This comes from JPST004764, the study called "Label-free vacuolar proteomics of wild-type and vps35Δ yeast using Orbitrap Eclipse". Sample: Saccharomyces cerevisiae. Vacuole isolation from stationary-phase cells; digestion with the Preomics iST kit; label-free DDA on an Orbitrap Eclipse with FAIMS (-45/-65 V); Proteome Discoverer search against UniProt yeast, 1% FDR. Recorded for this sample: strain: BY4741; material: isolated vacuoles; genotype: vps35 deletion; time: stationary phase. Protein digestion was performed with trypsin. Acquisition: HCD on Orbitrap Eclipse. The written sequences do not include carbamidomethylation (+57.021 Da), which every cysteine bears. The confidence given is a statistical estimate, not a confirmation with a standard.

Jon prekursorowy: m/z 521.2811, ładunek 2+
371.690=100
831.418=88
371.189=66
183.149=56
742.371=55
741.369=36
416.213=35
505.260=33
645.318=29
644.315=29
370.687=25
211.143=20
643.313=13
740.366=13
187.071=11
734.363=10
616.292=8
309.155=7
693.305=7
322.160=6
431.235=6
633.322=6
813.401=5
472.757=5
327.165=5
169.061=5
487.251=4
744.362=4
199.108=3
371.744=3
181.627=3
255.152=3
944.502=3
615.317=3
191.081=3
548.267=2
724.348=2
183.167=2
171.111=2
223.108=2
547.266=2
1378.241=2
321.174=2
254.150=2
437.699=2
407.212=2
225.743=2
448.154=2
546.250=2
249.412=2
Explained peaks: 321.174 [y3 +SSK], 505.260 [y5 +PS], 633.322 [y6 +Q], 734.363 [y7 +T], 831.418 [y8 +P], 416.213 [y8^2+], 944.502 [y9 +L], 472.757 [y9^2+], 211.143 [b2 +PL], 487.251 [y5-H2O], 616.292 [y6-NH3], 813.401 [y8-H2O], 407.212 [y8-H2O^2+], 183.149 [a2], 309.155 [PTQ-H2O internal], 327.165 [PTQ internal]
Top candidate: PLPTQPSSSK, secure
Elemental formula: C45H76N12O16 | Theoretical neutral mass: 1040.5502 Da